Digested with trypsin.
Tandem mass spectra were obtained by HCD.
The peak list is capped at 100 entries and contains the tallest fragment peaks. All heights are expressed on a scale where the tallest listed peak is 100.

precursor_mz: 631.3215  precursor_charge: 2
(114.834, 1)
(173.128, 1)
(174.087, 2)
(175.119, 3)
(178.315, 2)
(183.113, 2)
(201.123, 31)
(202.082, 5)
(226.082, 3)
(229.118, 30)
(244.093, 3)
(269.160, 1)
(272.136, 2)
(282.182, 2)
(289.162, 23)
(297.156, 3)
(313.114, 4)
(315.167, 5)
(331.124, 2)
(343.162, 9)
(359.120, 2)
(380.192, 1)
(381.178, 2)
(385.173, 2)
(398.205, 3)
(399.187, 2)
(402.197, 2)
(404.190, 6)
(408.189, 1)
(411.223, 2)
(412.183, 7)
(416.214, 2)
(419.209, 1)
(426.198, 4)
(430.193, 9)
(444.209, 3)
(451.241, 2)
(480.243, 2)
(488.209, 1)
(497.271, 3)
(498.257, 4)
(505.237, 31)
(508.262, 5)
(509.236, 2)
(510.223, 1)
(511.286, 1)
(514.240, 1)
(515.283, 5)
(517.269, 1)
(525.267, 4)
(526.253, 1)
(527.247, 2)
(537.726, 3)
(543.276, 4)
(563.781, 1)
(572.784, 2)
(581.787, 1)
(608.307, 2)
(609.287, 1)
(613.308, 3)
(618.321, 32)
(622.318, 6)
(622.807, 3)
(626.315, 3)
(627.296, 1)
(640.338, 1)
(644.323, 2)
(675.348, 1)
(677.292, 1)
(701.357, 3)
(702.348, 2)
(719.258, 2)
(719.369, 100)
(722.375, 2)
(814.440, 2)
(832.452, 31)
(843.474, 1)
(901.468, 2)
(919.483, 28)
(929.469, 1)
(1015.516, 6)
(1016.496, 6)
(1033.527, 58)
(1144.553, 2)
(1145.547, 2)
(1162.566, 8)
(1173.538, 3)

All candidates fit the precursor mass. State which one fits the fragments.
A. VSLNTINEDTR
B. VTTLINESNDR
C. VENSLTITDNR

VENSLTITDNR (C). The b and y ions that match come to 4 for A, 5 for B and 17 for C.

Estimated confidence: confident, 99%
Fragment matches:
174.087: int. NS-28
175.119: y1
201.123: a2
202.082: int. NS
226.082: int. EN-18
229.118: b2
244.093: int. EN
272.136: y2-17
289.162: y2
313.114: int. ENS-18
315.167: a3
331.124: int. ENS
343.162: b3
402.197: a4
404.190: y3
412.183: b4-18
416.214: int. NSLT
430.193: b4
444.209: int. ENSL
451.241: y8-18^2
488.209: y4-17
505.237: y4
508.262: y9-18^2
515.283: a5
517.269: y9^2
525.267: b5-18
526.253: b5-17
543.276: b5
572.784: y10-18^2
581.787: y10^2
618.321: y5
622.318: parent-18^2
622.807: parent-17^2
626.315: b6-18
627.296: b6-17
644.323: b6
701.357: y6-18
702.348: y6-17
719.369: y6
814.440: y7-18
832.452: y7
901.468: y8-18
919.483: y8
1015.516: y9-18
1016.496: y9-17
1033.527: y9
1144.553: y10-18
1145.547: y10-17
1162.566: y10